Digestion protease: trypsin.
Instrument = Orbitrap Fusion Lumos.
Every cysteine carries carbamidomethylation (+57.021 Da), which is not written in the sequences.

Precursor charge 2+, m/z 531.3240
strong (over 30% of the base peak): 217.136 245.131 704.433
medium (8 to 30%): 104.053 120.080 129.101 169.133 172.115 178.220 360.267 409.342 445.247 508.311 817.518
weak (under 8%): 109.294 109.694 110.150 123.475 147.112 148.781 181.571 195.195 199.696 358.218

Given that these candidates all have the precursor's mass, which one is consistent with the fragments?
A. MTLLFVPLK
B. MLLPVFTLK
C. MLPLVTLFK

Pick B, MLLPVFTLK. Matched b and y ions per candidate: 1 for A, 6 for B and 4 for C.

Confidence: 0.99
Ion assignments:
- 217.14: a2
- 704.43: y6
- 245.13: b2
- 817.52: y7
- 120.08: imm(F)
- 445.25: PVFT internal
- 508.31: y4
- 104.05: imm(M)
- 129.10: y1-H2O
- 147.11: y1
- 358.22: b3